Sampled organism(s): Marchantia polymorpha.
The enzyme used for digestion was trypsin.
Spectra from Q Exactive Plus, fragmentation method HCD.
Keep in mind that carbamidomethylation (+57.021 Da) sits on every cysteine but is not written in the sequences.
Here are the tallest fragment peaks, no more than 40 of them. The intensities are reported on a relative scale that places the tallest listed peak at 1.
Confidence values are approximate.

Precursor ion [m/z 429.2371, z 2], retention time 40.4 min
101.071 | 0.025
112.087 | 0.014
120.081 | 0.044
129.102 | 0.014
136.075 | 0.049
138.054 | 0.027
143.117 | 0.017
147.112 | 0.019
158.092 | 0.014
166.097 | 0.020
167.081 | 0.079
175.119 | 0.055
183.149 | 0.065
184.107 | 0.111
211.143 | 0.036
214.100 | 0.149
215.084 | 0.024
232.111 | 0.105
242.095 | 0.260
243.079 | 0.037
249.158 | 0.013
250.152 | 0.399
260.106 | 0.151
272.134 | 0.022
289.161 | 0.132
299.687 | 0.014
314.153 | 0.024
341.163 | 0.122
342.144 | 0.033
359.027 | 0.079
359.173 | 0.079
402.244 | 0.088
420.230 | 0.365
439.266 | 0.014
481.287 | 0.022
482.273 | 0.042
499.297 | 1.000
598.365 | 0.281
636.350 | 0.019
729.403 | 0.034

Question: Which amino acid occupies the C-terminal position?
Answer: That is arginine (R).

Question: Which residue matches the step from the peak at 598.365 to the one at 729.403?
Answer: The gap amounts to 131.038; the matching residue is methionine (M) at residue mass 131.040.

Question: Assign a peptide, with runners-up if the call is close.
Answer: QMVPLGGR
Conf.: almost certain
Not ruled out: none in contention

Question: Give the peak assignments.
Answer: 101.07 (a1); 112.09 (immonium R-NH3); 158.09 (y1-NH3); 175.12 (y1); 183.15 (int PL-CO); 211.14 (int PL); 232.11 (a2); 242.10 (b2-H2O); 243.08 (b2-NH3); 250.15 (y5^2); 260.11 (b2); 272.13 (y3-NH3); 289.16 (y3); 299.69 (y6^2); 341.16 (b3-H2O); 342.14 (b3-NH3); 359.17 (b3); 402.24 (y4); 420.23 (parent-H2O^2); 482.27 (y5-NH3); 499.30 (y5); 598.37 (y6); 729.40 (y7)

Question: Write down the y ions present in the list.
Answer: y1, y3, y4, y5, y6 and y7.

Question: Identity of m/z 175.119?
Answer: The peak at m/z 175.119 is assigned to y1, which represents the last residue (R), charge 1+.